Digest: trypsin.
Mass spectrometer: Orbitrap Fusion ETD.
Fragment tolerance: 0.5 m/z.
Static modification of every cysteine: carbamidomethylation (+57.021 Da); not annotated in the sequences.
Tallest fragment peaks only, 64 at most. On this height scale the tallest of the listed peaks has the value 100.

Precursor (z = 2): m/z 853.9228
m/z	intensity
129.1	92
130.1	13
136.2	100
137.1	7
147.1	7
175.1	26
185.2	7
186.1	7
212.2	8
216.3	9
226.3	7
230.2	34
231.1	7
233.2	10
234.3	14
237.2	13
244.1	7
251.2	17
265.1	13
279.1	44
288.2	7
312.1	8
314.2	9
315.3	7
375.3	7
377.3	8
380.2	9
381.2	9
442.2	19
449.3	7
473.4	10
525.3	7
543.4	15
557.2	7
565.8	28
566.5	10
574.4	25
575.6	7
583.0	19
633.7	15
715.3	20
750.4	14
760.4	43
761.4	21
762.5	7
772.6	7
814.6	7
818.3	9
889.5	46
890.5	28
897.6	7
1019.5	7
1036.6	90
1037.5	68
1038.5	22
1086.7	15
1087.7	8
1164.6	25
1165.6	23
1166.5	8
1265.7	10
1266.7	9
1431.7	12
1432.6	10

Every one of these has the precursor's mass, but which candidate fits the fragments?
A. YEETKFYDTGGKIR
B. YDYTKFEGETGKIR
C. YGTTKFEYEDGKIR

B
Ion matches (b and y): 4 for A, 17 for B and 4 for C.

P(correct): 99%
Fragment assignments:
| m/z | ion |
|---|---|
| 1036.6 | y9+ |
| 1037.5 | y9+ 13C |
| 889.5 | y8+ |
| 279.1 | b2+ |
| 760.4 | y7+ |
| 890.5 | y8+ 13C |
| 175.1 | y1+ |
| 1164.6 | y10+ |
| 574.4 | y5+ |
| 1165.6 | y10+ 13C |
| 761.4 | y7+ 13C |
| 583.0 | y10++ |
| 442.2 | b3+ |
| 251.2 | a2+ |
| 543.4 | b4+ |
| 633.7 | y11++ |
| 473.4 | y4+ |
| 1265.7 | y11+ |
| 1266.7 | y11+ 13C |
| 818.3 | b6+ |
| 1019.5 | y9-NH3+ |
| 525.3 | b4-H2O+ |
| 575.6 | y5+ 13C |
| 288.2 | y2+ |
| 772.6 | y13++ |